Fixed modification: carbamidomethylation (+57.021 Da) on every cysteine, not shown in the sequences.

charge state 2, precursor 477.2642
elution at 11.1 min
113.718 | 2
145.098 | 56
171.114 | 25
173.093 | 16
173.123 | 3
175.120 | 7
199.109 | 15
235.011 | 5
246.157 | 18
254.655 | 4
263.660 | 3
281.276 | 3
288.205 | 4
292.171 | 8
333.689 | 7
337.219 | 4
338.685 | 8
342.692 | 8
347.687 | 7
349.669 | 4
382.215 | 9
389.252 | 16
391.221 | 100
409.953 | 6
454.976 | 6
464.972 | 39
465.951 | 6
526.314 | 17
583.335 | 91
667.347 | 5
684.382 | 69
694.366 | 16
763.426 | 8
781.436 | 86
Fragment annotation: 145.098 -> a2 | 171.114 -> int(PT-CO) | 173.093 -> b2 | 175.120 -> y1 | 199.109 -> int(PT) | 254.655 -> y4-H2O++ | 263.660 -> y4++ | 288.205 -> y2 | 292.171 -> y5++ | 333.689 -> y6-H2O++ | 342.692 -> y6++ | 382.215 -> y7-H2O++ | 389.252 -> y3 | 391.221 -> y7++ | 526.314 -> y4 | 583.335 -> y5 | 684.382 -> y6 | 763.426 -> y7-H2O | 781.436 -> y7
Sequence: TAPTGHTLR (near certain)
Formula: C40H68N14O13
Theoretical neutral mass: 952.5090 Da
Precursor error: +5.0 ppm
Explained intensity: 81%
Bond coverage: 7 of 8
Observed mass: 952.514 Da

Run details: Sampled organism(s): Homo sapiens. Fragmentation = HCD.